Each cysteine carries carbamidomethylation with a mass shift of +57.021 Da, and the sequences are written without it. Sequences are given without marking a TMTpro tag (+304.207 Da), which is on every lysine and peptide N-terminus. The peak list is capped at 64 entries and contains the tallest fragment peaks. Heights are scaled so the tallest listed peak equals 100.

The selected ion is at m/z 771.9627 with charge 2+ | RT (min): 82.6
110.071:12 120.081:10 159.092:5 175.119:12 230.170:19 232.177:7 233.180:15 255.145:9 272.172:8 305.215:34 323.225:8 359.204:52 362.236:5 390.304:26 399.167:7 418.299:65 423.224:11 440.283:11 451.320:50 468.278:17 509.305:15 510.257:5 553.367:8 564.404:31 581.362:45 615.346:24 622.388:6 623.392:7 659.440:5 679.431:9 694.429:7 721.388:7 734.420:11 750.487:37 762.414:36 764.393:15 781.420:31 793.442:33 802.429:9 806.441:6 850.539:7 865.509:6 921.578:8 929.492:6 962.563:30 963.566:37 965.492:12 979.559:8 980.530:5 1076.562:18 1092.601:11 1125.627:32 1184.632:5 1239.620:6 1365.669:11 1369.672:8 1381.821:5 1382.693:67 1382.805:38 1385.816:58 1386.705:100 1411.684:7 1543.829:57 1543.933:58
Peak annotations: y1 +K = 451.320, y2 +L = 564.404, y3 +W = 750.487, y4 +D = 865.509, y5 +P = 962.563, y6 +Y = 1125.627, b1 +I = 418.299, b2 +Y = 581.362, b4 +PD = 793.442, b6 +WL = 1092.601, a1 = 390.304, a2 = 553.367, internal-PDW = 399.167, imm. W = 159.092, whole tag = 305.215
Candidate: IYPDWLK - 99%
Mods: only the fixed ones; Chemical formula: C63[13C]14H117N11[15N]4O17; Calculated mass: 1541.9103 Da; Error: +0.4 ppm; Intensity explained: 32%; Bonds covered: 6 of 6; Observed mass: 1541.911 Da; Order taken from the database: none
Probably co-isolated: YFFPPLDSPR, charge 2, m/z 771.92; its peaks: y1 = 175.119, y2 = 272.172, y3 = 359.204, b2 = 615.346, b3 = 762.414, y7 = 781.420, b7 = 1184.632

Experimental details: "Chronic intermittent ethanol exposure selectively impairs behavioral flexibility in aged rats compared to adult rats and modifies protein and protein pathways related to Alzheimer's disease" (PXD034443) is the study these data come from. The specimen is from Rattus norvegicus. Experimental condition: material: hippocampus; time: aged (70 weeks old at start); tmt mix: ethanol gavage and water gavage rats; fraction: 15. Proteolysis: trypsin. Acquired on Q Exactive HF.